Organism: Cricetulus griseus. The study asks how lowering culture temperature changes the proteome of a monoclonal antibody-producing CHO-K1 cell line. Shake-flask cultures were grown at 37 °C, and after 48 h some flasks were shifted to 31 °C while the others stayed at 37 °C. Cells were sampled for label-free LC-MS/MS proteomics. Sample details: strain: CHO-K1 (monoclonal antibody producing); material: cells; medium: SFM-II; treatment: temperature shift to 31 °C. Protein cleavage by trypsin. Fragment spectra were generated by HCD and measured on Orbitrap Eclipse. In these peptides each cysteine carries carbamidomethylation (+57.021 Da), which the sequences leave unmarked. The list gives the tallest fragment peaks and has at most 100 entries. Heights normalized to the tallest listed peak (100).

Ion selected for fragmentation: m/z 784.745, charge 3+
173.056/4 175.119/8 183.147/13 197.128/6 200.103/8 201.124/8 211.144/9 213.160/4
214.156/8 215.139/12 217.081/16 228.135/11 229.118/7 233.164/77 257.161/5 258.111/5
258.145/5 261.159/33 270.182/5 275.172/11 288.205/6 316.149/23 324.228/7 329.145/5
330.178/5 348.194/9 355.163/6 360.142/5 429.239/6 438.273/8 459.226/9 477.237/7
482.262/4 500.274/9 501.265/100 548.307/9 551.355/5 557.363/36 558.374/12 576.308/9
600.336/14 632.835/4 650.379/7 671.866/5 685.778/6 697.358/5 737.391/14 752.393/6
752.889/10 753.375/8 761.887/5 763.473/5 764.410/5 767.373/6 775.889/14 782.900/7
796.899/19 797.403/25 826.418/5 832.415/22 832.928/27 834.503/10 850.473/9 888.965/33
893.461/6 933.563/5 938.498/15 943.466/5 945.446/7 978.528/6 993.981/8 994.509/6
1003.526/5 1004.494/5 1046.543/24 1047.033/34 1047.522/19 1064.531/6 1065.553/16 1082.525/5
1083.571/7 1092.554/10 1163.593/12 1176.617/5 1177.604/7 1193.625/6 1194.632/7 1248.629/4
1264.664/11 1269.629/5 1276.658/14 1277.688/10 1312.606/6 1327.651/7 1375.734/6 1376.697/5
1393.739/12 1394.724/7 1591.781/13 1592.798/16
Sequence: FLSEVLAAQEAQSQLHVPEQK
Assignment confidence: 99%
Elemental formula: C104H166N28O34 | Share of listed intensity explained: 56% | Bond coverage: 16 of 20 | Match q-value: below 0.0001 | Precursor neutral mass: 2351.213 Da | Order not shown by the fragments: F1-L2, A8-Q9, P18-E19, Q20-K21
Assignments: y4 501.265, a2 233.164, b2 261.159, y16++ 888.965, y14++ isotope 797.403, y19++ 1046.543, internal-SEV 316.149, y15++ 832.415, y14++ 796.899, internal-SE 217.081, y9 1065.553, y14 1592.798, y17++ 938.498, y5 600.336, y6 737.391, y11 1264.664, y2 275.172, y13-H2O++ isotope 752.889, b4-H2O 459.226, b5 576.308, a5 548.307, b3 348.194, y7 850.473, internal-LS 201.124, internal-AQ 200.103, b4 477.237, y10 isotope 1194.632, internal-EV 229.118, y10 1193.625, y18-NH3++ 994.509, internal-PEQ 355.163, y13-H2O++ 752.393, internal-VP 197.128, y8 978.528, y2-NH3 258.145, y12++ 697.358, internal-AQE 329.145, y2-H2O 257.161, y10-NH3 1176.617, b12-H2O 1269.629, y12-NH3 1376.697, b3-H2O 330.178, internal-VL 213.160, y11++ 632.835